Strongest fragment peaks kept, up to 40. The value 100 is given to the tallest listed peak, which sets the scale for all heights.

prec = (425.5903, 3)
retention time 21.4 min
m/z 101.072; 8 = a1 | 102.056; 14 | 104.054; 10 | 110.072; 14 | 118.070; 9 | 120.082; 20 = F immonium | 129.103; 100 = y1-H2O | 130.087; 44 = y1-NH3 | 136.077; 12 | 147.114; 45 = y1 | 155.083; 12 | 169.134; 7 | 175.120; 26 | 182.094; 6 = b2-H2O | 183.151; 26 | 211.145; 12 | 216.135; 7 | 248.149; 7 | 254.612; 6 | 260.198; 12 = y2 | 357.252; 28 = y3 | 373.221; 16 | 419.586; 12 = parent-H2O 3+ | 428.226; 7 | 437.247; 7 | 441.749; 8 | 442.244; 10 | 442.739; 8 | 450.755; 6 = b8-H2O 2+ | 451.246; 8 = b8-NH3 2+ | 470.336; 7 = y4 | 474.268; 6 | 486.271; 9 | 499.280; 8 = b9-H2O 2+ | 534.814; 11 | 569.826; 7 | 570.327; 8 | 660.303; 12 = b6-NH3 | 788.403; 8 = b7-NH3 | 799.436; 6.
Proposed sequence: QASKFDKLPIK
Assignment confidence: 90%
Modifications: none
Chemical formula: C59H99N15O16
Monoisotopic mass: 1273.7394 Da
Mass error: +7.6 ppm
Bond coverage: 4 of 10
From protein: AT-rich interactive domain-containing protein 1B (ARID1B, Q8NFD5)
Neutral mass: 1273.749 Da
Residues the ladder does not order: Q1-K7

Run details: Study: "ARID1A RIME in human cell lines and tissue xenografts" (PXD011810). This sample is of Homo sapiens origin. The sample: treatment: BRG1 immunoprecipitation; extract: chromatin-bound proteins (RIME); method: Q Exactive HF, data-dependent MS2, label-free. For digestion, trypsin was used. The data were collected using HCD fragmentation.